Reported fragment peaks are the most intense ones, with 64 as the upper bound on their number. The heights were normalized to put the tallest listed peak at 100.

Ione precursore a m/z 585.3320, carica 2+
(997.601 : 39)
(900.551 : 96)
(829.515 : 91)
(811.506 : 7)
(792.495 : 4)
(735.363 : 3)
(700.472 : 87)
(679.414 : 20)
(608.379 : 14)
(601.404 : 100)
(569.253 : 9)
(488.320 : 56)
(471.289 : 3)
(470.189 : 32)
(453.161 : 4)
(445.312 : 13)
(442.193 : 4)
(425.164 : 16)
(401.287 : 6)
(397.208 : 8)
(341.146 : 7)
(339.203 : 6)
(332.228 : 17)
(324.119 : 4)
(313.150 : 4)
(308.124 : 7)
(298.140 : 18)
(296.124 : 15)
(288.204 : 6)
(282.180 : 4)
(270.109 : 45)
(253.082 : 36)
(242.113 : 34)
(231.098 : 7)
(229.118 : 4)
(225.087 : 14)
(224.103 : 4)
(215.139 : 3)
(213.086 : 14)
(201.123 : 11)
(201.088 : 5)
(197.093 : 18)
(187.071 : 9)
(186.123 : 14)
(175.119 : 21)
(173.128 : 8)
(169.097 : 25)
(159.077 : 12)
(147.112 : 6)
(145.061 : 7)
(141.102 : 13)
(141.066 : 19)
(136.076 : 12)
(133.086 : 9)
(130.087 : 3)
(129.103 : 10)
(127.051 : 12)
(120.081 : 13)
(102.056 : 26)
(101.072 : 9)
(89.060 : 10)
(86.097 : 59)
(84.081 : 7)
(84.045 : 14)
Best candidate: [Carbamidomethyl]-DPAEVISLLR
Confidence in the match: 65%
Close rivals: D[Carbamidomethyl]PAEVISLLR [25%]
The site of the modification is ambiguous.
Taxon: Verticillium dahliae
What each peak is for the leading candidate: 175.119 [y1+]; 288.204 [y2+]; 401.287 [y3+]; 488.320 [y4+]; 601.404 [y5+]; 700.472 [y6+]; 829.515 [y7+]; 900.551 [y8+]; 997.601 [y9+]; 270.109 [b2+]; 341.146 [b3+]; 470.189 [b4+]; 569.253 [b5+]; 471.289 [y4-NH3+]; 811.506 [y7-H2O+]; 145.061 [a1+]; 242.113 [a2+]; 313.150 [a3+]; 442.193 [a4+]; 141.102 [int. PA-CO]; 169.097 [int. PA]; 173.128 [int. IS-CO]; 201.088 [int. AE]; 201.123 [int. IS]; 229.118 [int. EV]; 298.140 [int. PAE]; 397.208 [int. PAEV]; 84.045 [immonium E-H2O]; 86.097 [immonium L/I]; 102.056 [immonium E]

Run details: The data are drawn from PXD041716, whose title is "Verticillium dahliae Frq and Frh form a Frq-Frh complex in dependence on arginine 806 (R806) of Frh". Taxon: Verticillium dahliae JR2. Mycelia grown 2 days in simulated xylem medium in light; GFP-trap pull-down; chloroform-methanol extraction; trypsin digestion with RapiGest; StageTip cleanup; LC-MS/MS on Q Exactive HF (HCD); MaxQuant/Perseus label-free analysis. Sample conditions: strain: JR2; material: mycelium; medium: simulated xylem medium; time: 2 days; extract: GFP pull-down eluate. Proteolytic enzyme: trypsin. Tandem mass spectra were obtained on Q Exactive HF. Fragments with a clear isotope pattern were recalculated as singly charged ions.